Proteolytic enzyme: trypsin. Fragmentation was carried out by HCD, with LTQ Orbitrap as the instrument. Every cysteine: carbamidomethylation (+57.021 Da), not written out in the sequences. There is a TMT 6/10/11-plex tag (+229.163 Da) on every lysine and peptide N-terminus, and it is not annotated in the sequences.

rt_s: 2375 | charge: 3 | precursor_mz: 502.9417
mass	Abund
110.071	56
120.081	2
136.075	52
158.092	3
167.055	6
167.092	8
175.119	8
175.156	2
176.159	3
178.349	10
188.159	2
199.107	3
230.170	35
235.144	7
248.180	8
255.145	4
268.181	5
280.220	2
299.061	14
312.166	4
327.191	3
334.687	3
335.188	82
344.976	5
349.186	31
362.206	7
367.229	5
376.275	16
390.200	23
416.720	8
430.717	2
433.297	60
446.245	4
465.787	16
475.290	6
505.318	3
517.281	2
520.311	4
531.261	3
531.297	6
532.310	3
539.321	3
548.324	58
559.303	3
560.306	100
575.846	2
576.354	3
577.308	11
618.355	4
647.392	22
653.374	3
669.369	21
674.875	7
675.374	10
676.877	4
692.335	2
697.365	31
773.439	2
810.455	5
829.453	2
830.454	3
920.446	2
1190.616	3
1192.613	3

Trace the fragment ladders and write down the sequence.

Precursor (3+) at m/z 502.9417: neutral mass 1505.803 Da.

y ladder as read from the C-terminus, with water plus a proton (19.018) as the base:
y1 376.275: +357.257 = K(+229.16)
y2 433.297: +57.022 = G
y3 548.324: +115.027 = a mass that would fit D
y4 647.392: +99.068 = V
y5 810.455: +163.063 = Y
Last y ion to whole peptide (MH+): 696.36 = a stretch of undetermined residues

b ions in order from the N-terminus, measured from a proton (1.007):
b1 390.200: +389.193 = C(+57.02) with the terminal +229.16
b3 560.306: +170.106 = a gap (could be A + V, or G + L/I, in either order)
b4 697.365: +137.059 = H

These singly charged ions give only part of the sequence: C[170.106 Da]HYV[115.027 Da]GK.

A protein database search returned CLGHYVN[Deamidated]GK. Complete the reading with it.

170.106 = LG (calculated 170.106)
115.027 = N[Deamidated] (calculated 115.027)
Calculated mass 1505.807 Da; observed 1505.803 Da.

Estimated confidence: firm, 99%
Ions assigned:
* 110.071 = immonium H
* 136.075 = immonium Y
* 230.170 = whole tag
* 349.186 = b4++
* 362.206 = a1
* 376.275 = y1
* 390.200 = b1
* 430.717 = b5++
* 433.297 = y2
* 475.290 = a2
* 531.297 = y3-NH3
* 532.310 = a3
* 548.324 = y3
* 560.306 = b3
* 647.392 = y4
* 669.369 = a4
* 697.365 = b4
* 810.455 = y5